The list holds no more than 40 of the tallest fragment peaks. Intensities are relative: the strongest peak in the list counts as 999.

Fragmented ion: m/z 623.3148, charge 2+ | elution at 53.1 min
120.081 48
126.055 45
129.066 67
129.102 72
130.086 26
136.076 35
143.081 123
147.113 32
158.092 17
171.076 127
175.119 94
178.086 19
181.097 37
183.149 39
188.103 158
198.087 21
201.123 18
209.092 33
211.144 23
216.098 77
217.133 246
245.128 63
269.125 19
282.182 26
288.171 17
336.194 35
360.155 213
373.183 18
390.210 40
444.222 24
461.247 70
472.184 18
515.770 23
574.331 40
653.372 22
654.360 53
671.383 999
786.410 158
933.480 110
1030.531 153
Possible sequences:
- NTPFDPIASQR - 99%
Formula: C54H84N16O18
Calculated mass: 1244.6149 Da
Matched intensity: 80%
Bond coverage: 8 of 10
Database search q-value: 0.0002
Source protein: Uridylate kinase (TDE_2085, Q73KY2)
Position in protein: 187-197
Residues whose order the peaks leave open: N1-T2, S9-Q10
Labelled peaks: 671.383 y6; 217.133 int(PF-CO); 360.155 int(PFD); 786.410 y7; 188.103 a2; 1030.531 y9; 933.480 y8; 175.119 y1; 216.098 b2; 461.247 y4; 245.128 int(PF); 654.360 y6-NH3; 120.081 imm F; 574.331 y5; 390.210 y3; 183.149 int(PI-CO); 336.194 y6(2+); 282.182 int(PIA); 444.222 y4-NH3; 211.144 int(PI); 515.770 y9(2+); 653.372 y6-H2O; 198.087 b2-H2O; 373.183 y3-NH3; 158.092 y1-NH3

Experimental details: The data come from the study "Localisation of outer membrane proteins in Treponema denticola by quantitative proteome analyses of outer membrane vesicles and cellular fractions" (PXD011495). organism=Treponema denticola ATCC 35405. The sample: strain: ATCC 35405. Protease for the digest: trypsin. Mass spectrometer used: Q Exactive.